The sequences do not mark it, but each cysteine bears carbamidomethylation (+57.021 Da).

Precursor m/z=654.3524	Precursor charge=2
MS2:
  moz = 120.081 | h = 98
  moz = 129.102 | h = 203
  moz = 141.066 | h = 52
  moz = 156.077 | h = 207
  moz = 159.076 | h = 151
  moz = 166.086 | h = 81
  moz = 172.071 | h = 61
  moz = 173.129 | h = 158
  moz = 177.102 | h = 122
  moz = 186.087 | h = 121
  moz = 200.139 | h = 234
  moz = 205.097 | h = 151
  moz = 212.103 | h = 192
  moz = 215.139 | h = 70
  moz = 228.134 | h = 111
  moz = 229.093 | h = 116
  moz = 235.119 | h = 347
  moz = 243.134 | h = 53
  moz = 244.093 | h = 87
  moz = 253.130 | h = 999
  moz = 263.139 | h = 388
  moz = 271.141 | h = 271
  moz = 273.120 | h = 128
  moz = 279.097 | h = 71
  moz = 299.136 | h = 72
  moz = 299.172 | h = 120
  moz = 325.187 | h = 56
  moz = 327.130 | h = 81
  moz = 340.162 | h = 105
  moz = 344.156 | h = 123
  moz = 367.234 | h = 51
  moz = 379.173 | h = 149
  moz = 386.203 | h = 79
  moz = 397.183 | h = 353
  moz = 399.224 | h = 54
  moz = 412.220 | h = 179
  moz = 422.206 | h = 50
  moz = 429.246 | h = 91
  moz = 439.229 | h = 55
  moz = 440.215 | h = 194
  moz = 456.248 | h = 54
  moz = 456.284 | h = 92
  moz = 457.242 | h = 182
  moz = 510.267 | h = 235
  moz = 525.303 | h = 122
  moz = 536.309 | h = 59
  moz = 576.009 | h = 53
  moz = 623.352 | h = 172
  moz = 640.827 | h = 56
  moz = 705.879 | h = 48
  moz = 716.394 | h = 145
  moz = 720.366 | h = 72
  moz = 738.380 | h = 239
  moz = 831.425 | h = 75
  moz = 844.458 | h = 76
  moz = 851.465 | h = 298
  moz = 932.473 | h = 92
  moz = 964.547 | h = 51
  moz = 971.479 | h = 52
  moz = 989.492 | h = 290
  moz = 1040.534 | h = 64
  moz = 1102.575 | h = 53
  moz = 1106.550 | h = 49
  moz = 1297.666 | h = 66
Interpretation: ASANLIDIIGSPH
Assignment confidence: 99%
Lower-ranked matches: none
Modified residues: none
Elemental formula: C57H94N16O19
Precursor error: +1.6 ppm
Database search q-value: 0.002
Source protein: Alkyldihydroxyacetonephosphate synthase (ads-1, O45218)
Location: 582-594
Protein's organism: Caenorhabditis elegans
Observed mass: 1306.690 Da
Residues whose order the peaks leave open: A1-S2, A3-N4
Assigned peaks: 156.077 -> y1 +H, 253.130 -> y2 +P, 340.162 -> y3 +S, 397.183 -> y4 +G, 510.267 -> y5 +I, 623.352 -> y6 +I, 738.380 -> y7 +D, 851.465 -> y8 +I, 964.547 -> y9 +L, 159.076 -> b2 +AS, 344.156 -> b4 +AN, 457.242 -> b5 +L, 235.119 -> y2-18, 379.173 -> y4-18, 720.366 -> y7-18, 141.066 -> b2-18, 212.103 -> b3-18, 327.130 -> b4-17, 439.229 -> b5-18, 440.215 -> b5-17, 429.246 -> a5, 186.087 -> AN internal, 200.139 -> NL-28 internal, 228.134 -> NL internal, 273.120 -> SAN internal, 299.172 -> ANL internal, 386.203 -> SANL internal, 399.224 -> DIIG internal, 456.248 -> NLID internal

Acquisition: The specimen is from Caenorhabditis elegans. The sample: strain: syp-4::ha(ie29); gfp::cosa-1(meIs8); genotype: HA-tagged SYP-4, GFP-tagged COSA-1; material: meiotic nuclei from germline; time: young adult (48 hours after L1); medium: peptone-enriched nematode growth medium with E. coli OP50; treatment: bait: anti-HA antibody (SYP-4::HA); extract: anti-HA immunoprecipitation, in-gel digestion. Proteins were subjected to digestion with chymotrypsin.